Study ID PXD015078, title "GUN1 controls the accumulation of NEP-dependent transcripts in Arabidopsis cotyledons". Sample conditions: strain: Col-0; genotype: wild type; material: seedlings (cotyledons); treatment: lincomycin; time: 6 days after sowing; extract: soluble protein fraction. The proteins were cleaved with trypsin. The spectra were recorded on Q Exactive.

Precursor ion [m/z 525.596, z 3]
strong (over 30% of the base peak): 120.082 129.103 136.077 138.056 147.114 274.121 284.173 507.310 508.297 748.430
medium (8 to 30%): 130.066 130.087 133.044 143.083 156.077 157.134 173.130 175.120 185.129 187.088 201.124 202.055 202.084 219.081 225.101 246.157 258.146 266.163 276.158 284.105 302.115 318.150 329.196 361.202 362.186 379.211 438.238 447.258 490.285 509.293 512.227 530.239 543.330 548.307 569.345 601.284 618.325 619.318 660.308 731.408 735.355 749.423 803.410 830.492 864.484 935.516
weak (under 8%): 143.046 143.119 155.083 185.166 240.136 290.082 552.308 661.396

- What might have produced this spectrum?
  AAIC[+57.0215]ENINHYIEK (0.99)

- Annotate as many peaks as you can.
    129.103 y1-H2O
  136.077 Y immonium
  147.114 y1
  130.087 y1-NH3
  660.308 y10(2+)
  258.146 y2-H2O
  143.083 b2
  276.158 y2
  133.044 C(cam) immonium
  803.410 y6
  552.308 y4